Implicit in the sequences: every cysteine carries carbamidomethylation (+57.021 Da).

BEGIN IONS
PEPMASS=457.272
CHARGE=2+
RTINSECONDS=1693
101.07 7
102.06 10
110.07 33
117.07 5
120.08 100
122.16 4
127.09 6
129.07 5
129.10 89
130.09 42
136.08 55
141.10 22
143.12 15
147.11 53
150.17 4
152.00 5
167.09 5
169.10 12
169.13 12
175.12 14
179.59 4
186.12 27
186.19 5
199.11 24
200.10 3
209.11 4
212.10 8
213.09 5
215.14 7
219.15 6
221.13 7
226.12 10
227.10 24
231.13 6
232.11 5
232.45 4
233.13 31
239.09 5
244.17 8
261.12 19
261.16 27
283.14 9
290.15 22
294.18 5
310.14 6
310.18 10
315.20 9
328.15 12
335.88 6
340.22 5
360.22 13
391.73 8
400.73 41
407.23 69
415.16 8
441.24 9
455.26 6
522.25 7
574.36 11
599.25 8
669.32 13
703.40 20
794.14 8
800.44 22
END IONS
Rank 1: IPETIVNK - near certain
Chemical formula: C41H72N10O13
Theoretical neutral mass: 912.5280 Da
Matched intensity: 34%
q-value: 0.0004
From protein: HD-GYP domain-containing protein (TPE_1180, S5ZU33)
Neutral mass: 912.529 Da
Residues whose order the peaks leave open: none
Assigned peaks: 147.11 y(1), 261.16 y(2), 360.22 y(3), 574.36 y(5), 703.40 y(6), 800.44 y(7), 400.73 y(7)(2+), 441.24 b(4), 129.10 y(1)-H2O, 130.09 y(1)-NH3, 391.73 y(7)-H2O(2+), 310.14 int. PET-H2O, 328.15 int. PET, 102.06 immonium E

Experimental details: Recorded for this sample: organism: Treponema pedis; material: cell pellet. The protein sample was treated with trypsin for digestion. Acquisition instrument: Q Exactive.